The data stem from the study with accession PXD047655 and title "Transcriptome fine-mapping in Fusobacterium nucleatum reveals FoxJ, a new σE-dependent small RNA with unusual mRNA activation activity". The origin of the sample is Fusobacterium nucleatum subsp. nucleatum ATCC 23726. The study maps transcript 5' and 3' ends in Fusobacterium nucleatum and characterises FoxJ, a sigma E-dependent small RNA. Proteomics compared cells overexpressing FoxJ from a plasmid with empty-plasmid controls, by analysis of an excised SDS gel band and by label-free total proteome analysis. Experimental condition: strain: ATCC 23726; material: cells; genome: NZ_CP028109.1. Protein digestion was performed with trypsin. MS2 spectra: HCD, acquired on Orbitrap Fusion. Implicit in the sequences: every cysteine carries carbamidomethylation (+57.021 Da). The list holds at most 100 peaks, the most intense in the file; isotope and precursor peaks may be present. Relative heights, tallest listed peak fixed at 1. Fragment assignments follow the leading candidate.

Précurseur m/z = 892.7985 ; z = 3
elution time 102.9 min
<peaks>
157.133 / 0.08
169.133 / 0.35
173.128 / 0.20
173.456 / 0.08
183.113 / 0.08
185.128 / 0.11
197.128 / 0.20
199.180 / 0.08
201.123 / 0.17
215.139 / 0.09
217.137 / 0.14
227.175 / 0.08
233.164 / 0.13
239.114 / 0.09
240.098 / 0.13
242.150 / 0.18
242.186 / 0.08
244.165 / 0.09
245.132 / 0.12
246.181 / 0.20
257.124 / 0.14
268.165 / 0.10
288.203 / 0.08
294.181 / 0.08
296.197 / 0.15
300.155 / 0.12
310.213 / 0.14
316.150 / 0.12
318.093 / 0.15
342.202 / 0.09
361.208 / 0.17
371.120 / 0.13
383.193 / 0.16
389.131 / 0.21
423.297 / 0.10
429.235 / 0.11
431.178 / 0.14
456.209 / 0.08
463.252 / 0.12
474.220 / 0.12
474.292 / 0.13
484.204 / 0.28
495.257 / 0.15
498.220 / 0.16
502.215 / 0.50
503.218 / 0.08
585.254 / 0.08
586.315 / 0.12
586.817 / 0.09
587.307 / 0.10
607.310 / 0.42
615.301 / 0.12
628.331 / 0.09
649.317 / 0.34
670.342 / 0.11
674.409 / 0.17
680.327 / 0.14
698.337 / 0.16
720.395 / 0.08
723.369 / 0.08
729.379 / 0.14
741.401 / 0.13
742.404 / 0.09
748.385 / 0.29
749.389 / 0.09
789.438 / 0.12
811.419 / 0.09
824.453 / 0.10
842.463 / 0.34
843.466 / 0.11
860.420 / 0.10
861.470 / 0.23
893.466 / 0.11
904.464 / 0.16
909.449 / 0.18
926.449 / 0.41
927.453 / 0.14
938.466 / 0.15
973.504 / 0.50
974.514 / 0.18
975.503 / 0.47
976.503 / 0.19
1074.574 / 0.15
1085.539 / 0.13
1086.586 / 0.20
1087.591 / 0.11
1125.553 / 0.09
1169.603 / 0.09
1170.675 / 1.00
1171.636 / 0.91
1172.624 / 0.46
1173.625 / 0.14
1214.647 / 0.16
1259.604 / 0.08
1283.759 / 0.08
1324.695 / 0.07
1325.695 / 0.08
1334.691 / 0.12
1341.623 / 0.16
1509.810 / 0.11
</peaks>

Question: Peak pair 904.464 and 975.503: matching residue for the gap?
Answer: Gap 71.039: alanine (A), residue mass 71.037.

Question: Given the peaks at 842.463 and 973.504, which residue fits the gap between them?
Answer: The distance between the peaks is 131.041, which fits the residue mass of methionine (M), 131.040.

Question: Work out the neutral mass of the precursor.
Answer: Subtract 1.00728 from the m/z and multiply the result by 3: 2675.374 Da.

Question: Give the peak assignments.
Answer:
246.18	y2+ +VK
361.21	y3+ +D
474.29	y4+ +I
674.41	y6+ +SL
789.44	y7+ +D
904.46	y8+ +D
975.50	y9+ +A
1074.57	y10+ +V
586.32	y11++ +P
1334.69	y12+ +Y
242.19	b2+ +IK
628.33	b6+
729.38	b7+ +T
842.46	b8+ +I
973.50	b9+ +M
1086.59	b10+ +L
1214.65	b11+ +Q
723.37	y13-NH3++
909.45	y16-NH3++
824.45	b8-H2O+
1324.70	b12-H2O+
268.17	int. PVA
316.15	int. DSL
318.09	int. DDS
342.20	int. LID
383.19	int. PVAD
389.13	int. DGDT
429.24	int. DSLI
431.18	int. DDSL
498.22	int. PVADD
585.25	int. PVADDS
586.82	y11++ M+1
843.47	b8+ M+1
974.51	b9+ M+1
976.50	y9+ M+1
1087.59	b10+ M+1
1325.70	b12-H2O+ M+1

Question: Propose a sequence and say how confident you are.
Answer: IKVDGDTIMLQQYPVADDSLIDVK (prob. 99%)

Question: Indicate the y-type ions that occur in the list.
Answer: y2, y3, y4, y6, y7, y8, y9, y10, y11 and y12.